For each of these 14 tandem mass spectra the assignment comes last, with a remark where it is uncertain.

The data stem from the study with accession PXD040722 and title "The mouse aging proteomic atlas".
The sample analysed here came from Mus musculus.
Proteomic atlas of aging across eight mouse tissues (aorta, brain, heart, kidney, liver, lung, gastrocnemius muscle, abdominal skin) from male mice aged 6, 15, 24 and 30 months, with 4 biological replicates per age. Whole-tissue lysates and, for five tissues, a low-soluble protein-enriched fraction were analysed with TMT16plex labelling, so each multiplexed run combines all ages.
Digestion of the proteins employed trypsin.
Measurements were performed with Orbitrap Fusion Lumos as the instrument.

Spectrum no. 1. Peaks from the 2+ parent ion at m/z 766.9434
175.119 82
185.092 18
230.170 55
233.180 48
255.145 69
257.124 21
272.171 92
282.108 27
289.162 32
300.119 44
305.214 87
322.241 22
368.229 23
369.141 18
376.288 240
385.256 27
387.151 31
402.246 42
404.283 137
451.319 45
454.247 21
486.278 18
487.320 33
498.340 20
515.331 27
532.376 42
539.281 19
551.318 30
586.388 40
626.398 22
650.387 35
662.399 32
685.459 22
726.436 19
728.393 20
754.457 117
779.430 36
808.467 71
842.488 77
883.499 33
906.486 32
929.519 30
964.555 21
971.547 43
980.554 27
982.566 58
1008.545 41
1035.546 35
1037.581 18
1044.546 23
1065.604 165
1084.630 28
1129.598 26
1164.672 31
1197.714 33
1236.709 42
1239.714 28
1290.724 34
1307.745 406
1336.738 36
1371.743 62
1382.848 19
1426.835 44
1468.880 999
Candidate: [+304.2071]-VM[+15.9949]VLQEIQPR (55%); else [+304.2071]-VM[+15.9949]VLQEQIPR (5%); else other (40%)
Explained peaks (top candidate): 175.119 y1 | 272.171 y2 | 883.499 y7 | 982.566 y8 | 1129.598 y9 | 404.283 b1 | 551.318 b2 | 650.387 b3 | 255.145 y2-NH3 | 964.555 y8-H2O | 1065.604 y9-CH4SO | 487.320 b2-CH4SO | 586.388 b3-CH4SO | 1197.714 b8-CH4SO | 376.288 a1 | 305.214 tag ion

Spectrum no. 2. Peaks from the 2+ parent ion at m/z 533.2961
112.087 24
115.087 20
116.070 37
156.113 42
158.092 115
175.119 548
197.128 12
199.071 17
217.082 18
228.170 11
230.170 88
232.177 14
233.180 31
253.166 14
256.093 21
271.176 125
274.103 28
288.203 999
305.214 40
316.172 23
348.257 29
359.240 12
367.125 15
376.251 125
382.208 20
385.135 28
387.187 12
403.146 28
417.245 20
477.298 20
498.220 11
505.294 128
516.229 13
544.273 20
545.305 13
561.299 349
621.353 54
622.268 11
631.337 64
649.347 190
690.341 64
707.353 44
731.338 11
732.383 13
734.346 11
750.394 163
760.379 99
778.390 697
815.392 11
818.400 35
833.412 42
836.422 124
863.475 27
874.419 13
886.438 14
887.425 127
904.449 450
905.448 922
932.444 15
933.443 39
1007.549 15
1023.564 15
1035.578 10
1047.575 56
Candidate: [+304.2071]-AEGSEIR (70%); else other (30%)
Explained peaks: 175.119 y1 | 288.203 y2 | 417.245 y3 | 561.299 y5 | 690.341 y6 | 376.251 b1 | 505.294 b2 | 649.347 b4 | 778.390 b5 | 158.092 y1-NH3 | 271.176 y2-NH3 | 544.273 y5-NH3 | 631.337 b4-H2O | 760.379 b5-H2O | 348.257 a1 | 477.298 a2 | 621.353 a4 | 750.394 a5 | 199.071 int(SE-H2O) | 217.082 int(SE) | 256.093 int(EGS-H2O) | 274.103 int(EGS) | 387.187 int(GSEI) | 403.146 int(EGSE) | 112.087 imm R-NH3 | 305.214 tag ion

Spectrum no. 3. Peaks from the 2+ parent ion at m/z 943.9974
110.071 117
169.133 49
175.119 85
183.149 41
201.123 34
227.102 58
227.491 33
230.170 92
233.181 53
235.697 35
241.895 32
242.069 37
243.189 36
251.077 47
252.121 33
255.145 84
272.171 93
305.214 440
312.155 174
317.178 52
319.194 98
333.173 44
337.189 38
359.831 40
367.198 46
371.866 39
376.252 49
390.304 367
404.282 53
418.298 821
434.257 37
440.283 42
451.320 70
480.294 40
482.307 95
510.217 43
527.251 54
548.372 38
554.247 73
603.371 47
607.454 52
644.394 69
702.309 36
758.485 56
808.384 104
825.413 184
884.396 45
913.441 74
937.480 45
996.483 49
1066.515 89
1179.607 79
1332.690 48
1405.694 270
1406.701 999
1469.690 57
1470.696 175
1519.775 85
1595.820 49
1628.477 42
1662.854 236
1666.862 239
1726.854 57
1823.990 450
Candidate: [+304.2071]-LPELAM[+15.9949]SPPC[+45.9877]PLPR (55%); else other (45%)
Explained peaks: 175.119 y1 | 272.171 y2 | 482.307 y4 | 825.413 y7 | 1469.690 y13 | 418.298 b1 | 644.394 b3 | 1405.694 b10 | 255.145 y2-NH3 | 808.384 y7-NH3 | 1066.515 y10-CH4SO | 1179.607 y11-CH4SO | 390.304 a1 | 554.247 int(PPC[+45.9877]PL) | 305.214 tag ion

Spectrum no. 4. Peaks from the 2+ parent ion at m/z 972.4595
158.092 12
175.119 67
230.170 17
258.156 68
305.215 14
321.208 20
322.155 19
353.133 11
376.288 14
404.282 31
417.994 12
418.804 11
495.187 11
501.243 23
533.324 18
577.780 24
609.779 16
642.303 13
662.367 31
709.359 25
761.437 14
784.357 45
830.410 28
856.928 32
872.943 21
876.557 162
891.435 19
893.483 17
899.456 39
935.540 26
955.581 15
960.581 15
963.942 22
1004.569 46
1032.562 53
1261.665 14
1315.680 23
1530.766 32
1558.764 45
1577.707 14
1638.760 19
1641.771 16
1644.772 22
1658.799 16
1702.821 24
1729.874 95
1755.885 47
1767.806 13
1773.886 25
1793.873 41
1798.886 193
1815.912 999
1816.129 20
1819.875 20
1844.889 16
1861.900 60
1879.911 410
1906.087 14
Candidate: [+304.2071]-VEEVRDAM[+15.9949]ENEM[+15.9949]R (90%)
Explained peaks: 175.119 y1 | 322.155 y2 | 404.282 b1 | 533.324 b2 | 662.367 b3 | 761.437 b4 | 1032.562 b6 | 158.092 y1-NH3 | 258.156 y2-CH4SO | 501.243 y4-CH4SO | 1315.680 b9-CH4SO | 1558.764 b11-CH4SO | 376.288 a1 | 1004.569 a6 | 963.942 precursor-NH3++ | 305.215 tag ion

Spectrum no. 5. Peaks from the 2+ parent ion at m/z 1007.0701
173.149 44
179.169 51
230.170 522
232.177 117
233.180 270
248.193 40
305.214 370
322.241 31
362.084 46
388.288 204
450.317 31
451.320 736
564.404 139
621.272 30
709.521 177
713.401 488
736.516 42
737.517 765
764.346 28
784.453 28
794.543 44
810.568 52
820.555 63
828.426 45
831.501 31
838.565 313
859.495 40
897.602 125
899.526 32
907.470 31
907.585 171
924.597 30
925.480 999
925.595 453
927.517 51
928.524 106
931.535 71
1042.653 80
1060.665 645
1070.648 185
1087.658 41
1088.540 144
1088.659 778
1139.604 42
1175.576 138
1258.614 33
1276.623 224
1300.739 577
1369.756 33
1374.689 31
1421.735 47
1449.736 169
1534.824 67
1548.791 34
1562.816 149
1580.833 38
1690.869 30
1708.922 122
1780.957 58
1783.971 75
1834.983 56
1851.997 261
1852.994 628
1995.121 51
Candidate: [+304.2071]-K[+304.2071]TSYPDC[+45.9877]IK[+304.2071] (90%)
Explained peaks: 451.320 y1 | 564.404 y2 | 713.401 y3 | 828.426 y4 | 925.480 y5 | 1088.540 y6 | 1175.576 y7 | 1276.623 y8 | 737.517 b1 | 838.565 b2 | 925.595 b3 | 1088.659 b4 | 1300.739 b6 | 1449.736 b7 | 1562.816 b8 | 907.470 y5-H2O | 1258.614 y8-H2O | 820.555 b2-H2O | 907.585 b3-H2O | 1070.648 b4-H2O | 709.521 a1 | 810.568 a2 | 897.602 a3 | 1060.665 a4 | 1421.735 a7 | 1534.824 a8 | 362.084 int(PDC[+45.9877]) | 305.214 tag ion

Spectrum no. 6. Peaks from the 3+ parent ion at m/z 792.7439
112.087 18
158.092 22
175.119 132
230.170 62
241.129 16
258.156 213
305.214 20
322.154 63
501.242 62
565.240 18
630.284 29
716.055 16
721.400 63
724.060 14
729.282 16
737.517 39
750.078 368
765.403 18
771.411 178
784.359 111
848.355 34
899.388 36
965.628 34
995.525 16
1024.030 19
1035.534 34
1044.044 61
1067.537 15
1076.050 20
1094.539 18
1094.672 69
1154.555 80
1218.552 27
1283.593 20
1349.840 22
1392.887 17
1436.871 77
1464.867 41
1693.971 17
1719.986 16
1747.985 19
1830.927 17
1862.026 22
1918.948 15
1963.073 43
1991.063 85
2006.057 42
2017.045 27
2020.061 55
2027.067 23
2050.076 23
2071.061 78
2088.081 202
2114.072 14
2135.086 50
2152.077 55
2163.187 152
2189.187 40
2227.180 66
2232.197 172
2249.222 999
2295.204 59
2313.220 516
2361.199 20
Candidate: [+304.2071]-K[+304.2071]VEEVRDAM[+15.9949]ENEM[+15.9949]R (90%)
Explained peaks: 175.119 y1 | 322.154 y2 | 565.240 y4 | 737.517 b1 | 965.628 b3 | 1094.672 b4 | 1349.840 b6 | 1464.867 b7 | 158.092 y1-NH3 | 258.156 y2-CH4SO | 501.242 y4-CH4SO | 630.284 y5-CH4SO | 848.355 y7-CH4SO | 1218.552 y10-CH4SO | 1747.985 b10-CH4SO | 1862.026 b11-CH4SO | 1991.063 b12-CH4SO | 1436.871 a7 | 771.411 precursor-CH4SO+++ | 112.087 imm R-NH3 | 305.214 tag ion

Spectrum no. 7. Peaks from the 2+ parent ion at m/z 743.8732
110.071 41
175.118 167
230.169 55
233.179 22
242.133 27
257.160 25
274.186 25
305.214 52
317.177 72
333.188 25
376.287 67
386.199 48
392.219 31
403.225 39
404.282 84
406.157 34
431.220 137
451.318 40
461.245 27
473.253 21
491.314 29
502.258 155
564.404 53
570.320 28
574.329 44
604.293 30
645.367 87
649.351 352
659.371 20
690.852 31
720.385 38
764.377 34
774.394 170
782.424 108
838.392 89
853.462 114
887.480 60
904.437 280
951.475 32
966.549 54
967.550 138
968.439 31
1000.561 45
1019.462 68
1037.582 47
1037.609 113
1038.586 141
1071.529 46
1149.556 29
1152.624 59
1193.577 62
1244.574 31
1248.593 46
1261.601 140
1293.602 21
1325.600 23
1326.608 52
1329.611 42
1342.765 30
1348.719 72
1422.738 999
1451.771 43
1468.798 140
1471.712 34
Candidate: [+304.2071]-VDGM[+15.9949]DILC[+45.9877]VR (90%)
Explained peaks: 175.118 y1 | 274.186 y2 | 649.351 y5 | 764.377 y6 | 968.439 y8 | 404.282 b1 | 838.392 b5 | 951.475 b6 | 257.160 y2-NH3 | 406.157 y3-NH3 | 904.437 y8-CH4SO | 1019.462 y9-CH4SO | 659.371 b4-CH4SO | 774.394 b5-CH4SO | 887.480 b6-CH4SO | 1000.561 b7-CH4SO | 1149.556 b8-CH4SO | 376.287 a1 | 491.314 a2 | 305.214 tag ion

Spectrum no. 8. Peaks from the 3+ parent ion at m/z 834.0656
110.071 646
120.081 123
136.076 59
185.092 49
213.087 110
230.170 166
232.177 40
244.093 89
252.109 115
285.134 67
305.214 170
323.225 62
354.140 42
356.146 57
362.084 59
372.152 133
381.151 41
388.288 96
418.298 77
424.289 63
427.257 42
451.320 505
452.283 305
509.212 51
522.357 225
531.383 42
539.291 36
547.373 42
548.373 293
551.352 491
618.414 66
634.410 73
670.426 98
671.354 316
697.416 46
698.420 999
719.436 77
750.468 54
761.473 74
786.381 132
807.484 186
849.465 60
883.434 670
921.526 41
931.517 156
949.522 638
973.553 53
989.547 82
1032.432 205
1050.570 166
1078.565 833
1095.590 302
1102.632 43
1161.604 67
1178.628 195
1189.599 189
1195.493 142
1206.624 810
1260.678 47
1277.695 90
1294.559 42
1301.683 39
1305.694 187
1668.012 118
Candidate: [+304.2071]-FVFHNEQVYC[+45.9877]PDC[+45.9877]AK[+304.2071] (90%)
Explained peaks: 451.320 y1 | 522.357 y2 | 671.354 y3 | 786.381 y4 | 883.434 y5 | 1032.432 y6 | 1195.493 y7 | 1294.559 y8 | 452.283 b1 | 551.352 b2 | 698.420 b3 | 949.522 b5 | 1078.565 b6 | 1206.624 b7 | 1305.694 b8 | 931.517 b5-H2O | 1189.599 b7-NH3 | 424.289 a1 | 670.426 a3 | 921.526 a5 | 1050.570 a6 | 1178.628 a7 | 1277.695 a8 | 185.092 int(PD-CO) | 213.087 int(PD) | 244.093 int(NE) | 252.109 int(HN) | 285.134 int(FH) | 354.140 int(NEQ-H2O) | 362.084 int(C[+45.9877]PD) | 372.152 int(NEQ) | 381.151 int(HNE) | 509.212 int(HNEQ) | 110.071 imm H | 120.081 imm F | 136.076 imm Y | 305.214 tag ion

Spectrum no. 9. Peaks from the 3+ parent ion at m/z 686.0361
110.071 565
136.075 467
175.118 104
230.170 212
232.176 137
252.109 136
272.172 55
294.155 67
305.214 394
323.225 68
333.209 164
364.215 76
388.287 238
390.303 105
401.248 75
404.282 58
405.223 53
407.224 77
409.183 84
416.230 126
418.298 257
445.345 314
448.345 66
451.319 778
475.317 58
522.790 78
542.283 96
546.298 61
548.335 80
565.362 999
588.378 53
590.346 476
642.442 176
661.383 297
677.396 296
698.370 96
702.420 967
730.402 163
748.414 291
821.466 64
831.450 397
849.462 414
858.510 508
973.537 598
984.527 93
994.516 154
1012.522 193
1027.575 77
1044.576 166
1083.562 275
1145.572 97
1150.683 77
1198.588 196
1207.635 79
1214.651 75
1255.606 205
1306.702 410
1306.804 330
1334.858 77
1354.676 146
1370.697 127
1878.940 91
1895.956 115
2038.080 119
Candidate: [+304.2071]-LGDASTYADGVHNK[+304.2071] (99%)
Explained peaks: 451.319 y1 | 565.362 y2 | 702.420 y3 | 401.248 y4++ | 858.510 y5 | 973.537 y6 | 1044.576 y7 | 522.790 y7++ | 1207.635 y8 | 418.298 b1 | 475.317 b2 | 590.346 b3 | 661.383 b4 | 748.414 b5 | 849.462 b6 | 1012.522 b7 | 1083.562 b8 | 1198.588 b9 | 1255.606 b10 | 1354.676 b11 | 548.335 y2-NH3 | 730.402 b5-H2O | 831.450 b6-H2O | 994.516 b7-H2O | 390.303 a1 | 821.466 a6 | 984.527 a7 | 252.109 int(HN) | 294.155 int(GVH) | 409.183 int(DGVH) | 110.071 imm H | 136.075 imm Y | 305.214 tag ion

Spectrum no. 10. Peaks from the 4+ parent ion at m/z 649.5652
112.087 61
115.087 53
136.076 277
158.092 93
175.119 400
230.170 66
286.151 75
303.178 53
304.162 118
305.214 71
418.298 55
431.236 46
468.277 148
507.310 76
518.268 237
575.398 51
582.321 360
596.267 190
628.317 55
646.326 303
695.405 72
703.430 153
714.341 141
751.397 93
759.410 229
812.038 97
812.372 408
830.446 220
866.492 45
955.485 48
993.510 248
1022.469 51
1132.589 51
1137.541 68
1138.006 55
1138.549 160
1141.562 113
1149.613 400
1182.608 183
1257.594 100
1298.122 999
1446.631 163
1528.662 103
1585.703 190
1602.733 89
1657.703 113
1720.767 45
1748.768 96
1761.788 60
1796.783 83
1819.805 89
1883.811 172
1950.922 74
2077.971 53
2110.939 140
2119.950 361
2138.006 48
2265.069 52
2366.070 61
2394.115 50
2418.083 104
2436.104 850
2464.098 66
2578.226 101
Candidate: [+304.2071]-YNISREDC[+45.9877]DRYALQSQQR (90%)
Explained peaks: 175.119 y1 | 303.178 y2 | 431.236 y3 | 518.268 y4 | 646.326 y5 | 759.410 y6 | 830.446 y7 | 993.510 y8 | 1149.613 y9 | 1528.662 y12 | 1657.703 y13 | 468.277 b1 | 582.321 b2 | 695.405 b3 | 1182.608 b7 | 1446.631 b9 | 1602.733 b10 | 2077.971 b14 | 158.092 y1-NH3 | 286.151 y2-NH3 | 628.317 y5-H2O | 1132.589 y9-NH3 | 1796.783 y14-NH3 | 1883.811 y15-NH3 | 2110.939 y17-NH3 | 1585.703 b10-NH3 | 1748.768 b11-NH3 | 1819.805 b12-NH3 | 1298.122 precursor++ | 112.087 imm R-NH3 | 136.076 imm Y | 305.214 tag ion

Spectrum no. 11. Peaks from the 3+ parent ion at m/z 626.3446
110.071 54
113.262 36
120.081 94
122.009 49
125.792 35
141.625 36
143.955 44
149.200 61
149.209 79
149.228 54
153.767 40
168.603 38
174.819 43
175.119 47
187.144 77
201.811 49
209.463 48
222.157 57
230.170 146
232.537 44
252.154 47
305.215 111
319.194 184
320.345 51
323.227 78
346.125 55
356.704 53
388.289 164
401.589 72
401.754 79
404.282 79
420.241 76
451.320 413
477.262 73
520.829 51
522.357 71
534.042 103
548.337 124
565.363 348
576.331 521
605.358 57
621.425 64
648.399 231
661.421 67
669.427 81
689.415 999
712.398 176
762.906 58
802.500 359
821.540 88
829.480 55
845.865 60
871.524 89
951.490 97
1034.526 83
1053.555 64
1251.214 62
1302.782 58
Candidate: [+304.2071]-DGVILC[+45.9877]TLM[+15.9949]NK[+304.2071] (90%)
Explained peaks: 451.320 y1 | 565.363 y2 | 712.398 y3 | 356.704 y3++ | 420.241 b1 | 477.262 b2 | 576.331 b3 | 689.415 b4 | 802.500 b5 | 951.490 b6 | 648.399 y3-CH4SO | 1034.526 b7-H2O | 548.337 a3 | 661.421 a4 | 305.215 tag ion

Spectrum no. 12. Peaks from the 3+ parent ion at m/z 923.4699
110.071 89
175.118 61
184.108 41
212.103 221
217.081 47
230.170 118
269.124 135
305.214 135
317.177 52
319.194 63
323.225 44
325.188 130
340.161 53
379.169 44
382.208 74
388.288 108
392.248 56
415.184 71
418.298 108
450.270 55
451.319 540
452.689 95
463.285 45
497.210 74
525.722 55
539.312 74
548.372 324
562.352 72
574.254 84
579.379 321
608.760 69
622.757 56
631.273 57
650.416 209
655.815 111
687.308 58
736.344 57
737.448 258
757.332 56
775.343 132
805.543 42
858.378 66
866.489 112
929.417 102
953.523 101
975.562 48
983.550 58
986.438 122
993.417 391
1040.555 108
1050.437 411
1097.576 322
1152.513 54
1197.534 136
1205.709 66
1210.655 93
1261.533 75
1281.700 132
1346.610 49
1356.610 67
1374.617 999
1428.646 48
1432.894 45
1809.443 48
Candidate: [+304.2071]-SFC[+45.9877]SM[+15.9949]AGPNLIAIGSSESAQK[+304.2071] (90%)
Explained peaks: 451.319 y1 | 579.379 y2 | 650.416 y3 | 737.448 y4 | 866.489 y5 | 953.523 y6 | 1040.555 y7 | 1097.576 y8 | 1210.655 y9 | 1281.700 y10 | 392.248 b1 | 539.312 b2 | 775.343 b4 | 993.417 b6 | 1050.437 b7 | 1261.533 b9 | 1374.617 b10 | 562.352 y2-NH3 | 757.332 b4-H2O | 858.378 b5-CH4SO | 929.417 b6-CH4SO | 986.438 b7-CH4SO | 1197.534 b9-CH4SO | 1356.610 b10-H2O | 184.108 int(PN-CO) | 212.103 int(PN) | 217.081 int(SE) | 269.124 int(GPN) | 325.188 int(PNL) | 340.161 int(AGPN) | 382.208 int(GPNL) | 305.214 tag ion

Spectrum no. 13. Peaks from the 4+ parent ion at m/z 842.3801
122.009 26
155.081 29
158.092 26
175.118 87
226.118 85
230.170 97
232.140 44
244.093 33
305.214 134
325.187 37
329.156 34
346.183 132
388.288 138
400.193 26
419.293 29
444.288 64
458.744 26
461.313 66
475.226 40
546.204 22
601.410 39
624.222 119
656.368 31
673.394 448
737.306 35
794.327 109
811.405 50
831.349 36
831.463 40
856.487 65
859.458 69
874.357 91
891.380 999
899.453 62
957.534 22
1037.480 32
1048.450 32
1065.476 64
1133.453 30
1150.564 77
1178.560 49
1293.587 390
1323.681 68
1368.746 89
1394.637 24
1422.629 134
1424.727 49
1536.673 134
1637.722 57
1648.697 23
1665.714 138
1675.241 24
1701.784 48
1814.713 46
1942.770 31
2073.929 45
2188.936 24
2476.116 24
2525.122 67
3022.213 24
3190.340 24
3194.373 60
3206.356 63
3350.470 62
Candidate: [+304.2071]-RPDGEGC[+45.9877]IDENEC[+45.9877]QTK[+304.2071]PGIC[+45.9877]ENGR (90%)
Explained peaks: 175.118 y1 | 232.140 y2 | 346.183 y3 | 475.226 y4 | 624.222 y5 | 737.306 y6 | 794.327 y7 | 891.380 y8 | 1323.681 y9 | 1424.727 y10 | 1701.784 y12 | 2073.929 y15 | 2188.936 y16 | 461.313 b1 | 673.394 b3 | 859.458 b5 | 458.744 b6++ | 1065.476 b7 | 1178.560 b8 | 1293.587 b9 | 1422.629 b10 | 1536.673 b11 | 1665.714 b12 | 1814.713 b13 | 1942.770 b14 | 2476.116 b16 | 158.092 y1-NH3 | 329.156 y3-NH3 | 874.357 y8-NH3 | 656.368 b3-NH3 | 899.453 b6-NH3 | 1048.450 b7-NH3 | 1648.697 b12-NH3 | 831.463 a5 | 1037.480 a7 | 1150.564 a8 | 1394.637 a10 | 1637.722 a12 | 155.081 int(PG) | 244.093 int(EN) | 546.204 int(PGIC[+45.9877]E) | 305.214 tag ion

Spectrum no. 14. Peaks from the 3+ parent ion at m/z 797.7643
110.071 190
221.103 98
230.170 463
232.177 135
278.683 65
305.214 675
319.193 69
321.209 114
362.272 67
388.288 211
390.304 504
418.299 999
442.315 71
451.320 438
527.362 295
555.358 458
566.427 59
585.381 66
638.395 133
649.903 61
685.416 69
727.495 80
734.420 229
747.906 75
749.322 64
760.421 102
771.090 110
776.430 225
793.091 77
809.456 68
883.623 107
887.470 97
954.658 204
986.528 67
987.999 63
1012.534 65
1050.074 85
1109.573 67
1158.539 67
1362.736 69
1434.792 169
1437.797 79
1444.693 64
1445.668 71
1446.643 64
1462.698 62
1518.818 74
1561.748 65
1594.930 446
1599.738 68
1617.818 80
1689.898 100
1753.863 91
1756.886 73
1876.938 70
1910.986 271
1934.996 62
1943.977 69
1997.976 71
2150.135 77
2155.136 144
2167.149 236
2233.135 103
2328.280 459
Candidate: [+304.2071]-IHM[+15.9949]GNC[+45.9877]AENTAK[+304.2071]K[+304.2071] (90%)
Explained peaks: 451.320 y1 | 883.623 y2 | 442.315 y2++ | 954.658 y3 | 585.381 y5++ | 649.903 y6++ | 685.416 y7++ | 1518.818 y8 | 1689.898 y10 | 418.299 b1 | 555.358 b2 | 638.395 b3-CH4SO | 809.456 b5-CH4SO | 1158.539 b8-CH4SO | 390.304 a1 | 527.362 a2 | 776.430 precursor-CH4SO+++ | 110.071 imm H | 305.214 tag ion